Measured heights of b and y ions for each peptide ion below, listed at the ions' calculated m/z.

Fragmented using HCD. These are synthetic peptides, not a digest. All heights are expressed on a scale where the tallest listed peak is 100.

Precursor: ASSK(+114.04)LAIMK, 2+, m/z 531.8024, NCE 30
147.113 66 y1
159.076 33 b2
278.153 100 y2
391.237 39 y3
409.252 13 y6++
452.768 95 y7++
462.274 56 y4
488.246 8 b4
496.284 69 y8++
575.359 78 y5
601.330 17 b5
672.367 21 b6
785.452 24 b7
817.496 33 y6
904.528 63 y7
916.492 12 b8
991.560 13 y8

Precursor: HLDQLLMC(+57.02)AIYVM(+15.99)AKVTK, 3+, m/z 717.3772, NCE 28
147.113 25 y1
248.160 19 y2
251.150 38 b2
360.706 25 b6++
396.736 6 y7++
426.226 19 b7++
478.268 25 y8++
494.236 19 b4
506.241 6 b8++
534.810 12 y9++
541.760 19 b9++
546.361 12 y5
607.320 50 b5
650.344 12 y11++
679.833 12 b11++
693.396 31 y6
715.864 19 y12++
720.404 75 b6
792.465 44 y7
851.444 44 b7
892.977 6 y15++
950.491 31 y16++
951.986 6 b16++
955.528 100 y8
1011.475 19 b8
1068.612 31 y9
1082.512 62 b9
1139.649 19 y10
1195.596 31 b10
1299.680 19 y11

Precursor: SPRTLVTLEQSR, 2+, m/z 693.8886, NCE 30
175.119 100 y1
390.210 100 y3
601.846 100 y10++
997.568 100 b9
1046.584 50 y9